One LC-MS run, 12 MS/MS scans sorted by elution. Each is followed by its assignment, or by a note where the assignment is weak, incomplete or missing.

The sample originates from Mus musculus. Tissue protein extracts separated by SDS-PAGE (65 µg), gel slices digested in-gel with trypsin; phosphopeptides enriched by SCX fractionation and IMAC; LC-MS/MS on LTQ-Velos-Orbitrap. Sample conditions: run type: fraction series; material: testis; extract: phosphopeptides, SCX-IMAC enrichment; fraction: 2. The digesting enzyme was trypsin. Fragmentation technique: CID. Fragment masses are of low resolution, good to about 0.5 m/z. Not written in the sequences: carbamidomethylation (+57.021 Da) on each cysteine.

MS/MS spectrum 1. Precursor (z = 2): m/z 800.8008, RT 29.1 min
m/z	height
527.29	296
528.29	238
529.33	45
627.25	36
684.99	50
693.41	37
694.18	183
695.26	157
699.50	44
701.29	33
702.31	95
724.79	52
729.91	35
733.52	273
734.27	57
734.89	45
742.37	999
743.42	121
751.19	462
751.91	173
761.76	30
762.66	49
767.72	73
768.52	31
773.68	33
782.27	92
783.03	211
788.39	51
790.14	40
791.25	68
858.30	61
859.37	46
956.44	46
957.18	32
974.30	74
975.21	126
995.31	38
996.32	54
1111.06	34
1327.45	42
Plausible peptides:
* SNATNS[Phospho]SYS[Phospho]PPTGR selected as M+2, 0.20
* SNATNSS[Phospho]YS[Phospho]PPTGR selected as M+2, 0.15
* S[Phospho]NATNSSYS[Phospho]PPTGR selected as M+2, 0.10
* SNAT[Phospho]NSSYS[Phospho]PPTGR selected as M+2, 0.05
The doubt is over which residue is modified.
What each peak is (best match): 527.29: y5, 627.25: a6, 694.18: y6, 699.50: y12++, 742.37: b7, 743.42: b7 M+1, 751.19: precursor-H3PO4++, 974.30: b9-H3PO4

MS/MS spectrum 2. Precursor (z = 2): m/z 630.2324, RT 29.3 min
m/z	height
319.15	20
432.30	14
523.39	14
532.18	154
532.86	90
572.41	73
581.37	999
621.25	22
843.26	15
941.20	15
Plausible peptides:
* S[Phospho]RS[Phospho]GS[Phospho]IIGSR, 0.55
What each peak is: 319.15: y3, 432.30: y4, 581.37: precursor-H3PO4++, 621.25: precursor-H2O++, 843.26: b7-H3PO4, 941.20: b7

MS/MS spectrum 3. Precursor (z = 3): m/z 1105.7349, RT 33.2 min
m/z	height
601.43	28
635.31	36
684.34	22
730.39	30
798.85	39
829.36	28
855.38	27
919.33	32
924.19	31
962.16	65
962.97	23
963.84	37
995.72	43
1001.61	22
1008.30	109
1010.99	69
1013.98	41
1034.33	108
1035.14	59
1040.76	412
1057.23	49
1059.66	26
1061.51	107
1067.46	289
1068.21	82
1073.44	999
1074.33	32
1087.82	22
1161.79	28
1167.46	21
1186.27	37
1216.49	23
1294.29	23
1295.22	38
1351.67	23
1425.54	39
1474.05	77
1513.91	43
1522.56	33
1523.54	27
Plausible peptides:
* TDDS[Phospho]QEKT[Phospho]DDS[Phospho]QETQDS[Phospho]QKVELSEPR, 0.45
* T[Phospho]DDSQEKT[Phospho]DDS[Phospho]QETQDS[Phospho]QKVELSEPR, 0.25
The doubt is over which residue is modified.
What each peak is (best match): 601.43: y5, 635.31: y11-H3PO4++, 684.34: y11++, 730.39: y6, 798.85: y13++, 829.36: y7, 962.16: y16-H3PO4++, 1010.99: y16++, 1073.44: precursor-H3PO4+++, 1167.46: y19-H3PO4++, 1216.49: y19++, 1295.22: b10

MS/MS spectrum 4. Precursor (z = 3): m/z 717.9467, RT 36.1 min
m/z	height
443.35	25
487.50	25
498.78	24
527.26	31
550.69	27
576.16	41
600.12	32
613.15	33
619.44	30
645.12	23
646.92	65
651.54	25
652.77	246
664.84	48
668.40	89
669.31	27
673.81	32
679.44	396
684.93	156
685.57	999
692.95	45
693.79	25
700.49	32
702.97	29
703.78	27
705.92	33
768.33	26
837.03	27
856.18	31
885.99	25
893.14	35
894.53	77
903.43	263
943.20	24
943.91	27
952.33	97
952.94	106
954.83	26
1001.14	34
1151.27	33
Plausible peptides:
* T[Phospho]FDQKDSVS[Phospho]QS[Phospho]SDQVLK, 0.10
* T[Phospho]FDQKDSVS[Phospho]QSS[Phospho]DQVLK, 0.10
* TFDQKDS[Phospho]VS[Phospho]QSS[Phospho]DQVLK, 0.10
* TFDQKDS[Phospho]VS[Phospho]QS[Phospho]SDQVLK, 0.10
The doubt is over which residue is modified.
What each peak is (best match): 527.26: y9-H3PO4++, 685.57: precursor-H3PO4+++, 856.18: y7, 903.43: y15-H2O++ or b8-H3PO4, 1001.14: b8

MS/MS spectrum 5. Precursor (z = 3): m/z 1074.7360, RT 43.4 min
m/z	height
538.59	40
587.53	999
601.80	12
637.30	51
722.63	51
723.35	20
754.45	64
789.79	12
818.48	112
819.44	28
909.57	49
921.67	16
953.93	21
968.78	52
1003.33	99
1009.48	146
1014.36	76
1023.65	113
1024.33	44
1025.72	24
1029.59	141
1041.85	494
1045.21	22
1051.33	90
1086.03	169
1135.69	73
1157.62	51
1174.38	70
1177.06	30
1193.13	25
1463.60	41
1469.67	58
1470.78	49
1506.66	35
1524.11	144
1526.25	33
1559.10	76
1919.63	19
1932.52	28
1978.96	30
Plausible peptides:
* NYAGEEEEEGS[Phospho]GS[Phospho]SEGFEPPAADGQFSGAR selected as M+1, 0.35
* NYAGEEEEEGSGS[Phospho]S[Phospho]EGFEPPAADGQFSGAR selected as M+1, 0.30
* NYAGEEEEEGS[Phospho]GSS[Phospho]EGFEPPAADGQFSGAR selected as M+1, 0.25
The doubt is over which residue is modified.
What each peak is (best match): 587.53: y12++, 818.48: y16++, 1024.33: b19-H3PO4++, 1041.85: precursor-H3PO4+++, 1051.33: b9, 1086.03: y21++, 1157.62: b21++, 1193.13: b22++, 1463.60: y28-H2O++, 1506.66: y15, 1524.11: b29++, 1919.63: b17

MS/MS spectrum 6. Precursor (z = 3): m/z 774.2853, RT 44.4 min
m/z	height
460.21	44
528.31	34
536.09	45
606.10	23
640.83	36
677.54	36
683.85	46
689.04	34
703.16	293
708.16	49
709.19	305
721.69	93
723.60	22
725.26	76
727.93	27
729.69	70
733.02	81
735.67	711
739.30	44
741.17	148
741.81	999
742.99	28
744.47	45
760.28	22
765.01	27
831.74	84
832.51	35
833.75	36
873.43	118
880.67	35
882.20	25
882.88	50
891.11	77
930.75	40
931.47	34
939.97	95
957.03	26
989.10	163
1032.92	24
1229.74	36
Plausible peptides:
* TGWDTS[Phospho]ES[Phospho]ELS[Phospho]EGELERR, 0.80
What each peak is: 683.85: y11-H3PO4++, 721.69: y16+++, 733.02: y11++ or b12-H3PO4++, 741.81: precursor-H3PO4+++, 831.74: y13-H3PO4++, 939.97: y15-H3PO4++, 989.10: y15++, 1032.92: y16-H3PO4++

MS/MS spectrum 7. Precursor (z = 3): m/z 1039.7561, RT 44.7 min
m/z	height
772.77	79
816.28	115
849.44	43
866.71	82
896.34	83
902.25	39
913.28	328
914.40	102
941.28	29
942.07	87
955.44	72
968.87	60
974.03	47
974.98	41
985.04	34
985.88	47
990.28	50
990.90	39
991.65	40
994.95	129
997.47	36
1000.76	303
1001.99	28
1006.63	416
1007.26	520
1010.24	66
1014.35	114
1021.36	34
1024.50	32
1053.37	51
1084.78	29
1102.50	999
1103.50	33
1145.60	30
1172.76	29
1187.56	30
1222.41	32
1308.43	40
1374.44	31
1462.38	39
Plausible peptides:
* ANGGWQEAVTPSSVTS[Phospho]PTEGPGSVHSDTS[Phospho]N selected as M+1, 0.10
* ANGGWQEAVTPSSVTS[Phospho]PTEGPGSVHS[Phospho]DTSN selected as M+1, 0.10
* ANGGWQEAVTPSSVTS[Phospho]PTEGPGS[Phospho]VHSDTSN selected as M+1, 0.10
* ANGGWQEAVTPSSVTS[Phospho]PT[Phospho]EGPGSVHSDTSN selected as M+1, 0.05
The doubt is over which residue is modified.
What each peak is (best match): 816.28: y15++, 866.71: y16++ or b17-H2O++, 896.34: b9-NH3, 913.28: b9, 914.40: b9 M+1, 997.47: b10-NH3, 1007.26: precursor-H3PO4+++, 1014.35: b10, 1053.37: y21-H3PO4++, 1102.50: y21++, 1187.56: y23++

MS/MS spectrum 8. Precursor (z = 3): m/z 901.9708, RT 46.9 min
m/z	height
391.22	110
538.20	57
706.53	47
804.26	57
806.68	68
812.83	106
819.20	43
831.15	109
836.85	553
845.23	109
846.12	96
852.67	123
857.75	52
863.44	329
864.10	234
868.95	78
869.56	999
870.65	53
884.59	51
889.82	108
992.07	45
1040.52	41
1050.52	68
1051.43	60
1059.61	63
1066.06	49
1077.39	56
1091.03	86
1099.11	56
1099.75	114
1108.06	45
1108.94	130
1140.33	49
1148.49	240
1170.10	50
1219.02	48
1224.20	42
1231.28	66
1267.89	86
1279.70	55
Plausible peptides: no peptide assigned

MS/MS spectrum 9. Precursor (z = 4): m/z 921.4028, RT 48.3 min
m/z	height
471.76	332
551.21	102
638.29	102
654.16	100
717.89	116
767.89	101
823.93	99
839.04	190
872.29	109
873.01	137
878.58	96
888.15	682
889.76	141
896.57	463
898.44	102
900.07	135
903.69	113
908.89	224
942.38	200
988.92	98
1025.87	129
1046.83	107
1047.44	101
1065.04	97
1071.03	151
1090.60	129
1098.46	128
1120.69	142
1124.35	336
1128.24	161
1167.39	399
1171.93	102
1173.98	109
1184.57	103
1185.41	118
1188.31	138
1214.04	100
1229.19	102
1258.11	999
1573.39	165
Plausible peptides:
* GPSPLVTM[Oxidation]TPAVPAVT[Phospho]PVDEES[Phospho]SDGEPDQEAVQR selected as M+1, 0.45
* GPSPLVTM[Oxidation]TPAVPAVT[Phospho]PVDEESS[Phospho]DGEPDQEAVQR selected as M+1, 0.40
The doubt is over which residue is modified.
What each peak is (best match): 471.76: y8++, 551.21: b6, 717.89: b15++, 872.29: a9, 896.57: precursor-H3PO4++++, 900.07: b9, 942.38: y8, 1071.03: y9, 1124.35: y19++, 1128.24: y10, 1167.39: b12, 1173.98: y20++, 1258.11: y22++

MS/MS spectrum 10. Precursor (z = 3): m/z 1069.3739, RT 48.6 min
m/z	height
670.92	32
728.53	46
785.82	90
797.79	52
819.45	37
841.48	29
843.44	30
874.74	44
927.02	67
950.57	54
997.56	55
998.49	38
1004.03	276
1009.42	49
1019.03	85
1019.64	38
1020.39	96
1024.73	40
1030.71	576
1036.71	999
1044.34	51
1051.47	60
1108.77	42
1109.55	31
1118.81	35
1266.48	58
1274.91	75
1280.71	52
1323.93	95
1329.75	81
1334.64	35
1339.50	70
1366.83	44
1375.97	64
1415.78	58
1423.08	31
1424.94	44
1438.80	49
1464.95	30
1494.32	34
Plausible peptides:
* VTETEDDS[Phospho]DS[Phospho]DS[Phospho]DDDEDDVHVTIGDIK, 0.80
What each peak is: 670.92: y12++, 785.82: y14++, 843.44: y15++, 1004.03: y26-H3PO4+++, 1019.03: y18-H3PO4++, 1030.71: y26-H2O+++ or y26-NH3+++, 1036.71: precursor-H3PO4+++, 1266.48: y21++, 1274.91: y22-H3PO4++, 1323.93: y22++, 1424.94: b25-H3PO4++

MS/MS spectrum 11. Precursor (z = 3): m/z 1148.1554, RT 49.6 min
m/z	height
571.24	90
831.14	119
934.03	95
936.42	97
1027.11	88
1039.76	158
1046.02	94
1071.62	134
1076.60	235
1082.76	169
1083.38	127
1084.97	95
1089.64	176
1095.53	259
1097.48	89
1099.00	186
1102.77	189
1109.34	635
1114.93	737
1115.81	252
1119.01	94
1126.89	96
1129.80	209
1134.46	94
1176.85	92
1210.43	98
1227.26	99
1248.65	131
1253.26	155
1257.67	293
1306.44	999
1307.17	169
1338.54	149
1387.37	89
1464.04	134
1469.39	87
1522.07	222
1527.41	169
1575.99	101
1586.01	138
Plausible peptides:
* SADEADELPPDLPKPPS[Phospho]PTSS[Phospho]S[Phospho]EDAGLVQPR, 0.35
* SADEADELPPDLPKPPS[Phospho]PT[Phospho]S[Phospho]SSEDAGLVQPR, 0.20
* SADEADELPPDLPKPPS[Phospho]PTS[Phospho]SS[Phospho]EDAGLVQPR, 0.05
* SADEADELPPDLPKPPSPTS[Phospho]S[Phospho]S[Phospho]EDAGLVQPR, 0.05
The doubt is over which residue is modified.
What each peak is (best match): 831.14: b8, 934.03: y17-H3PO4++ or y16++, 1095.53: y19++ or y29+++, 1097.48: b21-H3PO4++, 1102.77: y20-H3PO4++, 1253.26: b12, 1257.67: y23-H3PO4++ or y22++, 1306.44: y23++, 1338.54: b25-H3PO4++, 1387.37: b25++ or y12-H2O, 1522.07: b28++, 1586.01: b29++ or b30-H3PO4++

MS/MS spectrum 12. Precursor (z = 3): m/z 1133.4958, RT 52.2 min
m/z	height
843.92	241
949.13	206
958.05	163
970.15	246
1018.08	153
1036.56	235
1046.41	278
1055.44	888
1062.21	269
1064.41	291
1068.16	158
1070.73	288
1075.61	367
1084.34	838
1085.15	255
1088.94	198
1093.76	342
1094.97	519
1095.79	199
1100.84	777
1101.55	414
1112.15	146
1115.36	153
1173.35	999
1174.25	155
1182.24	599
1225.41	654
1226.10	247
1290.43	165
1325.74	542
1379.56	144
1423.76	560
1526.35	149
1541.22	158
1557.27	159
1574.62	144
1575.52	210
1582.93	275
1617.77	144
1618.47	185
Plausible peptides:
* SACFSPVSLSPRPCS[Phospho]PFST[Phospho]PPPTS[Phospho]PVALSK, 0.30
* SACFSPVSLSPRPCS[Phospho]PFS[Phospho]TPPPTS[Phospho]PVALSK, 0.25
* SACFSPVSLS[Phospho]PRPCS[Phospho]PFSTPPPTS[Phospho]PVALSK, 0.10
The doubt is over which residue is modified.
What each peak is (best match): 949.13: b9, 958.05: y17-H3PO4++, 1046.41: y18-H2O++, 1055.44: y18++, 1064.41: b19-H3PO4++, 1084.34: y19-H3PO4++, 1100.84: precursor-H3PO4+++, 1115.36: b11-H2O, 1173.35: y11, 1174.25: y11 M+1, 1182.24: y20++, 1225.41: y21++, 1325.74: y23++, 1423.76: y25++, 1526.35: b27++, 1582.93: b28++, 1617.77: b29-H2O++